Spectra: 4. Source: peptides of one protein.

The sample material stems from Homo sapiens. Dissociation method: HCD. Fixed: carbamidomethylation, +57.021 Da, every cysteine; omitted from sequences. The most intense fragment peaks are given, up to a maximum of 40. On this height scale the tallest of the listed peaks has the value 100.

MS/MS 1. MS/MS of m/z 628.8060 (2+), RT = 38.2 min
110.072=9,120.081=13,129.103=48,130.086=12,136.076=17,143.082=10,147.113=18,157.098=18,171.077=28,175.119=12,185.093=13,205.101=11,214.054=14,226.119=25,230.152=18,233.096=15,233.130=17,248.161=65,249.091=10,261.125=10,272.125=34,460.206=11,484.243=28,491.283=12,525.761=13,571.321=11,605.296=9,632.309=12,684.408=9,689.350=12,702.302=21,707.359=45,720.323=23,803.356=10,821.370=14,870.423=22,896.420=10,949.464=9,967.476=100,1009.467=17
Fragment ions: 147.113 y1; 248.161 y2; 491.283 y4; 707.359 y6; 870.423 y7; 967.476 y8; 484.243 y8^2+; 129.103 y1-18; 130.086 y1-17; 230.152 y2-18; 689.350 y6-18; 949.464 y8-18; 525.761 y9-18^2+; 171.077 b2-18; 272.125 b3-18; 233.130 int. PY-28; 261.125 int. PY; 460.206 int. SEKD; 605.296 int. PYSEK; 720.323 int. PYSEKD; 136.076 Imm-Y
Call: STTPYSEKDTK (very high, 99%)

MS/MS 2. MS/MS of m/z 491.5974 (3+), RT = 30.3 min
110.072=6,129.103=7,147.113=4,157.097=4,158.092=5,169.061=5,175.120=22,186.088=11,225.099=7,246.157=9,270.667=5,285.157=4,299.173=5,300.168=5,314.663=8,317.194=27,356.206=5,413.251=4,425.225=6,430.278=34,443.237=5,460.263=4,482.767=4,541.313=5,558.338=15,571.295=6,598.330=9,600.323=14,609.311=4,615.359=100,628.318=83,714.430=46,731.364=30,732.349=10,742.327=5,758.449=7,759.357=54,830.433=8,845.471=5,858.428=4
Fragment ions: 175.120 y1; 246.157 y2; 317.194 y3; 430.278 y4; 558.338 y5; 615.359 y6; 714.430 y7; 845.471 y8; 356.206 b3; 443.237 b4; 571.295 b5; 628.318 b6; 314.663 b6^2+; 759.357 b7; 858.428 b8; 158.092 y1-17; 300.168 y3-17; 413.251 y4-17; 541.313 y5-17; 598.330 y6-17; 425.225 b4-18; 742.327 b7-17; 600.323 a6; 731.364 a7; 830.433 a8; 129.103 int. VG-28; 157.097 int. VG; 186.088 int. QG; 285.157 int. VGQ; 299.173 int. GQL
Call: RQASQGMVGQLAAR (very high, 99%)

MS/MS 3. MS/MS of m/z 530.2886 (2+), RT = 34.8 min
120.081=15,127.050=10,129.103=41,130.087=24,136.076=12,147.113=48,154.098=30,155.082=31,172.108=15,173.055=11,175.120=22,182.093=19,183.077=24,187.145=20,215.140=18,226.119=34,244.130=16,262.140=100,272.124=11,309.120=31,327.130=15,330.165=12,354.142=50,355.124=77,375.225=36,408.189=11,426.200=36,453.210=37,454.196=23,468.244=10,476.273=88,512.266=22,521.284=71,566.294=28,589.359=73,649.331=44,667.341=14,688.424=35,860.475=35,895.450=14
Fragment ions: 147.113 y1; 262.140 y2; 375.225 y3; 476.273 y4; 589.359 y5; 688.424 y6; 860.475 y8; 129.103 y1-18; 130.087 y1-17; 244.130 y2-18; 182.093 b2-18; 183.077 b2-17; 354.142 b4-18; 355.124 b4-17; 453.210 b5-18; 454.196 b5-17; 566.294 b6-18; 667.341 b7-18; 895.450 b9-18; 172.108 a2; 521.284 precursor-18^2+; 173.055 int. GD; 187.145 int. IT-28; 215.140 int. IT; 272.124 int. GDV; 330.165 int. TID
Call: QAGDVITIDK (very high, 99%)

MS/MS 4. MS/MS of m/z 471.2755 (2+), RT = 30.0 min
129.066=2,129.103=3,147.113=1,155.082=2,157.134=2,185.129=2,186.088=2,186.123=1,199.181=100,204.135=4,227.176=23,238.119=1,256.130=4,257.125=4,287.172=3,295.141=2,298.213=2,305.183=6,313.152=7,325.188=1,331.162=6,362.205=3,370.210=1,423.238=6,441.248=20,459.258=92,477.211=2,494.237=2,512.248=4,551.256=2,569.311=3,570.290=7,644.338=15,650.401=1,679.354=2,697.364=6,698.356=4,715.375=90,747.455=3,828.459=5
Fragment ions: 147.113 y1; 204.135 y2; 305.183 y3; 362.205 y4; 459.258 y5; 644.338 y7; 715.375 y8; 828.459 y9; 227.176 b2; 298.213 b3; 129.103 y1-18; 186.123 y2-18; 287.172 y3-18; 441.248 y5-18; 569.311 y6-18; 570.290 y6-17; 697.364 y8-18; 199.181 a2; 129.066 int. AG; 155.082 int. PG; 157.134 int. IA-28; 185.129 int. IA; 186.088 int. GQ; 238.119 int. PGT-18; 256.130 int. PGT; 257.125 int. AGQ; 313.152 int. PGTG; 370.210 int. IAGQ
Call: LIAGQPGTGK (very high, 99%)

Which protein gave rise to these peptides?
RuvB-like 2 (RUVBL2, Q9Y230).

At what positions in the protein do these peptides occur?
RQASQGMVGQLAAR (40-53), LIAGQPGTGK (74-83), QAGDVITIDK (188-197), STTPYSEKDTK (358-368).

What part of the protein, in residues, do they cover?
10% (45 of 463 residues).